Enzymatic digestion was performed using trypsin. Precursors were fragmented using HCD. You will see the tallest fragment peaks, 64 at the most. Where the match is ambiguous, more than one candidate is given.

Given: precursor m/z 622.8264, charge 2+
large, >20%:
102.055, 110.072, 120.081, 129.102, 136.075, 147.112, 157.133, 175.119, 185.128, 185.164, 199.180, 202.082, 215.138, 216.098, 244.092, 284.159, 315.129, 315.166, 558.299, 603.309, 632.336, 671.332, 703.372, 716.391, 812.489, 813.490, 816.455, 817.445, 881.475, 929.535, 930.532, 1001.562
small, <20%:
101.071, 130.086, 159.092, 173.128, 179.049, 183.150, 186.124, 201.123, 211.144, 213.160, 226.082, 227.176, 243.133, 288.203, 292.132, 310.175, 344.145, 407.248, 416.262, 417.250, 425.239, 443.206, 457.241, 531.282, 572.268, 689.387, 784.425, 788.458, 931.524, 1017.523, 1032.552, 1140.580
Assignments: 817.445 -> y_7; 930.532 -> y_8; 244.092 -> b_2; 1001.562 -> y_9; 315.129 -> b_3; 716.391 -> y_6; 175.119 -> y_1; 603.309 -> y_5; 216.098 -> a_2; 102.055 -> Imm-E; 288.203 -> y_2; 226.082 -> b_2-H2O; 417.250 -> y_3
Putative peptide: NEALTLADEIR
Chance of being right: 99%
Modifications: none; Molecular formula: C52H89N15O20; Bonds covered: 8 of 10; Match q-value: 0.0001; Stretches of unproven order: N1-E2, A7-D8